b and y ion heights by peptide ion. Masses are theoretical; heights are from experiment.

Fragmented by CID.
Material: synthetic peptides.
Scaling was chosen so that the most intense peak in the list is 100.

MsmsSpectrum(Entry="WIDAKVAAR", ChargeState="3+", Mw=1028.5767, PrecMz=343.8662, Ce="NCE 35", peakList=[(159.100,4,"y3^2+"),(175.119,1,"y1"),(208.634,7,"y4^2+"),(246.156,3,"y2"),(300.171,8,"b2"),(307.668,2,"b5^2+"),(308.200,100,"y6^2+"),(317.193,10,"y3"),(357.203,2,"b6^2+"),(365.714,31,"y7^2+"),(392.721,1,"b7^2+"),(415.198,15,"b3"),(416.262,15,"y4"),(422.256,39,"y8^2+"),(428.240,1,"b8^2+"),(486.235,1,"b4"),(544.357,1,"y5"),(614.330,1,"b5"),(615.394,1,"y6"),(713.398,1,"b6"),(730.421,1,"y7")])

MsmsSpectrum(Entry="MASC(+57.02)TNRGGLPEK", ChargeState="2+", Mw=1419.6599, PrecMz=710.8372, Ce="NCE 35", peakList=[(203.085,1,"b2"),(276.155,2,"y2"),(290.117,1,"b3"),(373.208,41,"y3"),(411.173,1,"b7^2+"),(450.148,1,"b4"),(468.195,1,"b9^2+"),(486.267,3,"y9^2+"),(486.292,3,"y4"),(524.737,1,"b10^2+"),(543.314,2,"y5"),(551.195,1,"b5"),(566.282,4,"y10^2+"),(573.263,2,"b11^2+"),(600.335,7,"y6"),(609.798,21,"y11^2+"),(637.784,2,"b12^2+"),(645.317,11,"y12^2+"),(665.238,5,"b6"),(756.436,3,"y7"),(821.339,7,"b7"),(870.479,5,"y8"),(878.361,2,"b8"),(935.382,6,"b9"),(971.527,6,"y9"),(1048.466,100,"b10"),(1131.557,2,"y10"),(1145.519,1,"b11"),(1218.590,4,"y11"),(1274.562,13,"b12"),(1289.627,1,"y12")])

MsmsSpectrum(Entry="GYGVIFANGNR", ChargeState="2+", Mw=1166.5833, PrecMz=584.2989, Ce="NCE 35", peakList=[(175.119,6,"y1"),(221.092,8,"b2"),(266.135,1,"y5^2+"),(278.114,21,"b3"),(289.162,4,"y2"),(346.183,16,"y3"),(377.182,38,"b4"),(396.212,4,"y7^2+"),(460.226,41,"y4"),(474.257,17,"y9^2+"),(490.266,46,"b5"),(531.263,45,"y5"),(637.334,23,"b6"),(678.332,86,"y6"),(708.372,20,"b7"),(791.416,100,"y7"),(822.414,7,"b8"),(879.436,3,"b9"),(890.484,13,"y8"),(947.506,10,"y9"),(993.479,4,"b10")])

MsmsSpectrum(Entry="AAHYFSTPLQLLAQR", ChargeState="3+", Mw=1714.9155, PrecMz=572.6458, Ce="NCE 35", peakList=[(175.119,4,"y1"),(222.106,1,"b4^2+"),(244.153,2,"y4^2+"),(280.140,1,"b3"),(300.695,7,"y5^2+"),(303.178,19,"y2"),(339.156,11,"b6^2+"),(364.724,9,"y6^2+"),(374.215,100,"y3"),(389.680,2,"b7^2+"),(421.266,1,"y7^2+"),(438.206,15,"b8^2+"),(443.204,2,"b4"),(469.793,63,"y8^2+"),(487.299,81,"y4"),(494.748,19,"b9^2+"),(520.317,3,"y9^2+"),(558.777,42,"b10^2+"),(563.833,5,"y10^2+"),(590.272,3,"b5"),(600.383,58,"y5"),(615.319,76,"b11^2+"),(637.367,2,"y11^2+"),(671.861,48,"b12^2+"),(677.304,3,"b6"),(707.380,28,"b13^2+"),(718.898,1,"y12^2+"),(728.441,35,"y6"),(771.409,18,"b14^2+"),(778.352,26,"b7"),(787.428,1,"y13^2+"),(841.525,2,"y7"),(875.405,1,"b8"),(938.578,3,"y8"),(988.489,10,"b9"),(1039.626,1,"y9"),(1116.547,6,"b10"),(1126.658,1,"y10"),(1229.631,2,"b11")])

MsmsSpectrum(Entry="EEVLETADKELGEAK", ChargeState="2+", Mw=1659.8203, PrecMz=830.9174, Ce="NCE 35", peakList=[(259.092,7,"b2"),(347.193,2,"y3"),(358.161,16,"b3"),(387.721,1,"y7^2+"),(404.214,15,"y4"),(445.235,1,"y8^2+"),(471.245,5,"b4"),(480.753,1,"y9^2+"),(508.251,1,"b9^2+"),(517.298,30,"y5"),(531.277,9,"y10^2+"),(595.799,10,"y11^2+"),(600.288,10,"b5"),(629.314,3,"b11^2+"),(646.341,20,"y6"),(652.341,38,"y12^2+"),(701.875,89,"y13^2+"),(722.346,2,"b13^2+"),(757.865,7,"b14^2+"),(766.396,19,"y14^2+"),(772.372,7,"b7"),(774.436,71,"y7"),(887.399,14,"b8"),(889.463,37,"y8"),(960.500,53,"y9"),(1015.494,6,"b9"),(1061.547,100,"y10"),(1144.537,25,"b10"),(1190.590,67,"y11"),(1257.621,16,"b11"),(1303.674,30,"y12"),(1314.642,4,"b12"),(1402.742,5,"y13"),(1443.685,30,"b13"),(1514.722,13,"b14")])

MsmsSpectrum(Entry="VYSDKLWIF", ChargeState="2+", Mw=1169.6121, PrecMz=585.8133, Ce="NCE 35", peakList=[(166.086,9,"y1"),(263.139,38,"b2"),(279.170,22,"y2"),(297.150,1,"b5^2+"),(350.171,7,"b3"),(446.732,15,"b7^2+"),(454.747,6,"y7^2+"),(465.198,20,"b4"),(465.250,20,"y3"),(503.274,76,"b8^2+"),(536.279,11,"y8^2+"),(578.334,5,"y4"),(593.293,5,"b5"),(706.377,19,"b6"),(706.429,19,"y5"),(821.456,11,"y6"),(892.456,54,"b7"),(908.488,100,"y7"),(1005.540,89,"b8"),(1071.551,4,"y8")])